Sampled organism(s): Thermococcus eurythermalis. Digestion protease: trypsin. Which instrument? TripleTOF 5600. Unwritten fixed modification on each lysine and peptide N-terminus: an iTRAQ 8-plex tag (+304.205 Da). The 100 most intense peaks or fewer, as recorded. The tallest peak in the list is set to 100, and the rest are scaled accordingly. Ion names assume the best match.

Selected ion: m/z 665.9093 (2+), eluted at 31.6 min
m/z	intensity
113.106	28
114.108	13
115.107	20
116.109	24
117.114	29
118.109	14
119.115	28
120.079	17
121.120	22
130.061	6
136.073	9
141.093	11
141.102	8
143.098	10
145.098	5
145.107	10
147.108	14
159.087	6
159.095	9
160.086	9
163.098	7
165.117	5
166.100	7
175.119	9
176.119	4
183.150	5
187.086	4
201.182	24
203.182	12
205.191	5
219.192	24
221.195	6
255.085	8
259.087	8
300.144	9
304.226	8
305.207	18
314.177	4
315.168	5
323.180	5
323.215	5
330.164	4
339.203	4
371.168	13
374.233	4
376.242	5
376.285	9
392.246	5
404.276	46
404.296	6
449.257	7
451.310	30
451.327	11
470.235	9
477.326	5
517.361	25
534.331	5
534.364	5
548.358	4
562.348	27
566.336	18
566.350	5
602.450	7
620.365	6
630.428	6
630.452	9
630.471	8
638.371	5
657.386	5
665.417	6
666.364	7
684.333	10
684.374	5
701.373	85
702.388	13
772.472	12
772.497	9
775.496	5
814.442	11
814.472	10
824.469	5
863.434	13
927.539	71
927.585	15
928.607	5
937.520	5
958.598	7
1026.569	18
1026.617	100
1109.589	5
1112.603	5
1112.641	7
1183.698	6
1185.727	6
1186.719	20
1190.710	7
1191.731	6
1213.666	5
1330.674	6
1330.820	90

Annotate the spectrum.
175.119: y1 +R
701.373: y7
814.472: y8 +I
927.539: y9 +L
404.276: b1 +V
517.361: b2 +L
630.452: b3 +I
314.177: y3-NH3
684.333: y7-NH3
376.285: a1
602.450: a3
657.386: p-NH3^2
113.106: reporter
114.108: reporter
115.107: reporter
116.109: reporter
117.114: reporter
118.109: reporter
119.115: reporter
121.120: reporter

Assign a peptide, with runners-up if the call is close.
VLIPAMAVGR (prob. 0.99)

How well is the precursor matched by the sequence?
Theoretical m/z 665.9127; mass error -5.2 ppm.

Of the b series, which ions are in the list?
b1, b2 and b3.

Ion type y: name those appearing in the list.
y1, y7, y8 and y9.